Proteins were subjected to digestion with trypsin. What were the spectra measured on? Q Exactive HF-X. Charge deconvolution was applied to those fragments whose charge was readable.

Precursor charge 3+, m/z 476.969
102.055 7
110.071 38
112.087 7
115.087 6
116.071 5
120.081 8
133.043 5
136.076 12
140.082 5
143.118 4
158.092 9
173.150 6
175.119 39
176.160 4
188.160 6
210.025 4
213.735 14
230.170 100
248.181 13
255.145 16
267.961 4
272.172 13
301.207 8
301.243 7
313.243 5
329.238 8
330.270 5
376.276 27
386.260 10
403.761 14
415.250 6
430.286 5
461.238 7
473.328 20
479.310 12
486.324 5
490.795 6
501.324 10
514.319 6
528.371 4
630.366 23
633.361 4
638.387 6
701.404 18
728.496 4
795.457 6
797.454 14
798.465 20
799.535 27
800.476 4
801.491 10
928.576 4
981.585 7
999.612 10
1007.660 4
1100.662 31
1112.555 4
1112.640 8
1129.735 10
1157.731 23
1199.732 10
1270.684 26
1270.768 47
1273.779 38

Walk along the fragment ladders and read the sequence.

The 3+ precursor ion, m/z 476.969, has neutral mass 1427.885 Da.

y ions read from the C-terminal end; the starting point is water plus a proton (19.018):
y1 175.119: +156.101 = R
y2 272.172: +97.053 = P
y4 728.496: +456.324 = a mass that would fit K(+229.16) + V
y5 799.535: +71.039 = A
y6 928.576: +129.041 = E
y7 999.612: +71.036 = A
y8 1100.662: +101.050 = T
Remaining mass between the last y ion and MH+: 328.23 = V with the terminal +229.16

The b series goes from the N-terminus, and its starting value is a proton (1.007):
b1 329.238: +328.231 = V with the terminal +229.16
b2 430.286: +101.048 = T
b3 501.324: +71.038 = A
b4 630.366: +129.042 = E
b5 701.404: +71.038 = A
b6 800.476: +99.072 = V
b7 1157.731: +357.255 = K(+229.16)
Between the last b ion and the whole peptide (MH+ - H2O): 253.15 = a mass that would fit P + R

Peptide match (tmt)-VTAEAVK(tmt)PR; calc. mass 1427.887 Da.

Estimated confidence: very strong, 99%
Peak identities: 102.055 is E immonium, 112.087 is R-NH3 immonium, 158.092 is y1-NH3+, 175.119 is y1+, 230.170 is intact tag, 255.145 is y2-NH3+, 272.172 is y2+, 301.243 is a1+, 329.238 is b1+, 430.286 is b2+, 473.328 is a3+, 501.324 is b3+, 528.371 is internal AVK(tmt), 630.366 is b4+, 701.404 is b5+, 728.496 is y4+, 799.535 is y5+, 800.476 is b6+, 928.576 is y6+, 999.612 is y7+, 1100.662 is y8+, 1129.735 is a7+, 1157.731 is b7+